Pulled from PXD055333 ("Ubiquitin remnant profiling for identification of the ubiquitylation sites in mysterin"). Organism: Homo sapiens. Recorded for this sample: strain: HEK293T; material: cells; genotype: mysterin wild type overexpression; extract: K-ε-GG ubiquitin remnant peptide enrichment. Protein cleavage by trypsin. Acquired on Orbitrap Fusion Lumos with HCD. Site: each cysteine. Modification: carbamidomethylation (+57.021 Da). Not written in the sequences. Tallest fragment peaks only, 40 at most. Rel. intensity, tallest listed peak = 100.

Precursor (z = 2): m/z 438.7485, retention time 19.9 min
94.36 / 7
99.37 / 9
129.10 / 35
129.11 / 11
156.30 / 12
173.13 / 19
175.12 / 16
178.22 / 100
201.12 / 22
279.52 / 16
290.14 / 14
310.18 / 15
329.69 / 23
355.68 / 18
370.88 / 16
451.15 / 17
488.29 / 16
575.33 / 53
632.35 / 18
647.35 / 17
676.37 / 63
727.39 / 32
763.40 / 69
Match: LSTSAK(gg)R
ID confidence: 99%
Close rivals: none close
Mods: a diglycine remnant of ubiquitin on K6
Chemical formula: C35H65N13O13
Calculated mass: 875.4825 Da
Precursor mass error: -0.0 ppm
Ion assignments:
94.36 / 7 ?
99.37 / 9 ?
129.10 / 35 ?
129.11 / 11 immonium R
156.30 / 12 ?
173.13 / 19 a(2)
175.12 / 16 y(1)
178.22 / 100 ?
201.12 / 22 b(2)
279.52 / 16 ?
290.14 / 14 ?
310.18 / 15 ?
329.69 / 23 y(5)-H2O++
355.68 / 18 ?
370.88 / 16 ?
451.15 / 17 ?
488.29 / 16 y(3)
575.33 / 53 y(4)
632.35 / 18 ?
647.35 / 17 ?
676.37 / 63 y(5)
727.39 / 32 ?
763.40 / 69 y(6)